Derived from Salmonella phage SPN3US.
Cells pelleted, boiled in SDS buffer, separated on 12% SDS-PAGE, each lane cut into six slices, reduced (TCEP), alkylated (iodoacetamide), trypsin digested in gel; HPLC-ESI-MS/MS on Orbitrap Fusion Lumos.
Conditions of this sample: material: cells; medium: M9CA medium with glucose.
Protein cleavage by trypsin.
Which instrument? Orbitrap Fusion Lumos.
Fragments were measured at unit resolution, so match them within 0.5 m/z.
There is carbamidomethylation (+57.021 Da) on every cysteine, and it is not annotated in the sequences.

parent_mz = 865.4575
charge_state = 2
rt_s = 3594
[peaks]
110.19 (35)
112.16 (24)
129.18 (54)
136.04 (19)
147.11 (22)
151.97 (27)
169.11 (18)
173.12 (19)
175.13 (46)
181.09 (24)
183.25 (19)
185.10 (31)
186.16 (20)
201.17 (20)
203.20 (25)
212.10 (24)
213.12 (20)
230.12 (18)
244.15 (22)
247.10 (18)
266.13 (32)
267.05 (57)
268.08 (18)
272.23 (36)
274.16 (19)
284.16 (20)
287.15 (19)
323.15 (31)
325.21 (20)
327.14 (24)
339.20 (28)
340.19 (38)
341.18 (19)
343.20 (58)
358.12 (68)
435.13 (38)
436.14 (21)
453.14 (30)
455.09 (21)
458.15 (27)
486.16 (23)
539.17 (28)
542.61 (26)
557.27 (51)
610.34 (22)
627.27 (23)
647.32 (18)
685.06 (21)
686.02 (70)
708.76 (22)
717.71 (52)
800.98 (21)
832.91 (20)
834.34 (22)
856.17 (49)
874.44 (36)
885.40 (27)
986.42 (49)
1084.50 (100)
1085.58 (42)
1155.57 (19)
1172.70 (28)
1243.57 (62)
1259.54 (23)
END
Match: IASAQSSVTNTLVDAPR
ID confidence: 99%
Formula: C72H124N22O27; Theoretical neutral mass: 1728.9006 Da; Bond coverage: 9 of 16; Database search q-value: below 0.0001; Protein: Uncharacterized protein (SPN3US_0169, G5DER2)
Peak assignments: [(175.13, "y1"), (185.10, "b2"), (244.15, "a3"), (272.23, "y2 or b3"), (325.21, "b4-18 or y3-18"), (343.20, "y3 or b4"), (458.15, "y4"), (557.27, "y5"), (627.27, "b7-18"), (856.17, "precursor-18^2"), (885.40, "y8"), (986.42, "y9"), (1085.58, "y10"), (1155.57, "b12-18 or y11-17"), (1172.70, "y11"), (1259.54, "y12")]